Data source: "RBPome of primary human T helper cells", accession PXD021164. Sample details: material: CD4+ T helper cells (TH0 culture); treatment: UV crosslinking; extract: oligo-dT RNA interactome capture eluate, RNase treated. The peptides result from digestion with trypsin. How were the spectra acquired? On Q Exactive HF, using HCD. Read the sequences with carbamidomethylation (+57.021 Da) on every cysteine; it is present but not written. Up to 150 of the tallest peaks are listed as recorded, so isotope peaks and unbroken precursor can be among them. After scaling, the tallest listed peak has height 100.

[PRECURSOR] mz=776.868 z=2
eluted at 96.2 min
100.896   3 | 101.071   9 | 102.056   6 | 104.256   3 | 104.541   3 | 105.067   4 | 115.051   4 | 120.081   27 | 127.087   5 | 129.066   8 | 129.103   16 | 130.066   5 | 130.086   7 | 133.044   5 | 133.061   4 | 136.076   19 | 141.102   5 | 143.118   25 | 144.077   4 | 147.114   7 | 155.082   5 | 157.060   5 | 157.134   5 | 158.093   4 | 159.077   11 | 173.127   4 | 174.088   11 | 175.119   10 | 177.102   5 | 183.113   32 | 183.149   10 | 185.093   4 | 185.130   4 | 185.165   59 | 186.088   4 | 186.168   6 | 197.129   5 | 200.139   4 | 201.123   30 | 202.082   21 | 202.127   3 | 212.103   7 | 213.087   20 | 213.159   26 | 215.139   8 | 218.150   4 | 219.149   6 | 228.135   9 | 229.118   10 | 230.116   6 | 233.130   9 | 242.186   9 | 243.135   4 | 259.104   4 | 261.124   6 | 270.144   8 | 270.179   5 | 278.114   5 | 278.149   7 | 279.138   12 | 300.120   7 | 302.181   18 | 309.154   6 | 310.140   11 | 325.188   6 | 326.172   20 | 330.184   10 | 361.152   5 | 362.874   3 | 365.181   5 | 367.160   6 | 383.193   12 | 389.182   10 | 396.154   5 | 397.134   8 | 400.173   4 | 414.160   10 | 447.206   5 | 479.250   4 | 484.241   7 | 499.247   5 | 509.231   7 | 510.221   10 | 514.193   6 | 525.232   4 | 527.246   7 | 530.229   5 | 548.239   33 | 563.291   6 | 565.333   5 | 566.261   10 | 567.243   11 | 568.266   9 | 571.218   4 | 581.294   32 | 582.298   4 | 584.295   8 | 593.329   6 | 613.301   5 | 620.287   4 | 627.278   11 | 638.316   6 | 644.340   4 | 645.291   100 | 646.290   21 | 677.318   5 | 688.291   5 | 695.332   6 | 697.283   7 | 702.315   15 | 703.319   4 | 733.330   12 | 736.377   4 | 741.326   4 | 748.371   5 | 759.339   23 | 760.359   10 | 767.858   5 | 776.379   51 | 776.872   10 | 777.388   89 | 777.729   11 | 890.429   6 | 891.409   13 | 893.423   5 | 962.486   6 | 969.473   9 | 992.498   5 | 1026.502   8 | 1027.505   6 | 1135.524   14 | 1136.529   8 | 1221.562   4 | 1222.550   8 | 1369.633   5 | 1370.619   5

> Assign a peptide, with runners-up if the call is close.
NSPDLGPIGGPPN[Deamidated]GM[Oxidation]L
Reliability: fairly confident, 95%
Alternatives: none in contention

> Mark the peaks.
174.09 a2 | 202.08 b2 | 212.10 internal GGP | 215.14 y2-CH4SO | 228.14 internal IGG | 279.14 y2 | 300.12 internal SPD | 309.15 internal GGPP | 310.14 internal PPN[Deamidated] | 325.19 internal GPIG | 326.17 internal PDL | 367.16 internal GPPN[Deamidated] | 383.19 internal PDLG | 396.15 b4-H2O | 397.13 b4-NH3 | 414.16 b4 | 484.24 y5-CH4SO | 509.23 b5-H2O | 510.22 b5-NH3 | 527.25 b5 | 548.24 y5 | 566.26 b6-H2O | 567.24 b6-NH3 | 581.29 y6-CH4SO | 582.30 y6-CH4SO iso1 | 593.33 internal PDLGPI | 638.32 y7-CH4SO | 645.29 y6 | 646.29 y6 iso1 | 695.33 y8-CH4SO | 702.32 y7 | 703.32 y7 iso1 | 759.34 y8 | 767.86 precursor-H2O++ | 776.87 precursor++ | 890.43 b10-H2O | 969.47 y10 | 1026.50 y11 | 1027.51 y11 iso1

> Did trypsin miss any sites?
Count: 0.

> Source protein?
Pumilio homolog 2 (PUM2, Q8TB72), residues 1051 to 1066.